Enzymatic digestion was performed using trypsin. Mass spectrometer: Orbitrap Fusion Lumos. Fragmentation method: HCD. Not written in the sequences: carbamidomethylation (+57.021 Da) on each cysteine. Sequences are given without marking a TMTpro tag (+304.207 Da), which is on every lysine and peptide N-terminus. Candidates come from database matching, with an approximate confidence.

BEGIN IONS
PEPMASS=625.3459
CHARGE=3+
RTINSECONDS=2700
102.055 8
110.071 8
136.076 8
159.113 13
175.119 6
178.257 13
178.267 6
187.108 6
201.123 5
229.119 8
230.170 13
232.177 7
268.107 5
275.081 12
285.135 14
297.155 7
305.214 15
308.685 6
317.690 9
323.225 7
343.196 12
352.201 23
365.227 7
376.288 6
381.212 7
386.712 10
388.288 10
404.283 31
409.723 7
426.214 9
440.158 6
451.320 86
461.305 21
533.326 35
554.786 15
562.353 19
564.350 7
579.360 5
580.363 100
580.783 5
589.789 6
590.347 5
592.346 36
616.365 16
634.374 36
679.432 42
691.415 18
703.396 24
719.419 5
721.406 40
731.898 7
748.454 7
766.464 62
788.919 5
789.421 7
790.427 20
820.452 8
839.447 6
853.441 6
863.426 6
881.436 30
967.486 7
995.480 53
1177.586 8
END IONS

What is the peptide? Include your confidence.
1. VETSCNLSVEK | 99%

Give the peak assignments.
{"102.055": "immonium E", "159.113": "int(SV-28)", "187.108": "int(SV)", "201.123": "int(LS)", "229.119": "int(VE)", "275.081": "int(CN)", "305.214": "whole tag", "376.288": "a1", "404.283": "b1", "451.320": "y1", "533.326": "b2", "562.353": "y2-18", "580.363": "y2", "616.365": "b3-18", "634.374": "b3", "679.432": "y3", "703.396": "b4-18", "721.406": "b4", "748.454": "y4-18", "766.464": "y4", "853.441": "a5", "863.426": "b5-18", "881.436": "b5", "967.486": "a6", "995.480": "b6", "1177.586": "b8-18"}

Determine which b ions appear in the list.
b1, b2, b3, b4, b5 and b6.

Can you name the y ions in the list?
y1, y2, y3 and y4.

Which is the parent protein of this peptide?
Titin (Ttn, A2ASS6), residues 2528 to 2538.